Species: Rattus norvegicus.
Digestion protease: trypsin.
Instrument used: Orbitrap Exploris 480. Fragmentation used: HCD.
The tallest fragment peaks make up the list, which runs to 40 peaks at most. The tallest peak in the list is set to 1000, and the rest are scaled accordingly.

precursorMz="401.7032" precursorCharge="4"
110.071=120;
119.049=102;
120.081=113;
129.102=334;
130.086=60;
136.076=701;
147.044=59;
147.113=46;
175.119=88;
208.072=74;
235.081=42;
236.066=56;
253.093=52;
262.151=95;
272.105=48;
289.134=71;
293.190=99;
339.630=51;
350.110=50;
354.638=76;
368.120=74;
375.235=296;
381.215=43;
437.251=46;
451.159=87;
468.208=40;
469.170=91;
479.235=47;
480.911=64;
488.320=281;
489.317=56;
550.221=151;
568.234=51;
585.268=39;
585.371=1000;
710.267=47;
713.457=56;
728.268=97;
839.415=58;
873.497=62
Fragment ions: imm. H 110.071, imm. Y 136.076, y1 175.119, DH internal 253.093, y2 262.151, C(cam)K internal 289.134, y5^2 293.190, DDH internal 368.120, y3 375.235, y7^2 437.251, DDHT internal 469.170, y12^3 480.911, y4 488.320, b9-NH3^2 550.221, y5 585.371, y6 713.457, y7 873.497
Candidates, best first:
* YDDHTVC(cam)KPLISR: 99%
Modifications: carbamidomethylation on C7; Molecular formula: C69H110N20O22S; Theoretical neutral mass: 1602.7824 Da; Explained intensity: 67%; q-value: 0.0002; Source protein: Inositol hexakisphosphate kinase 1 (Ip6k1, Q9ESM0)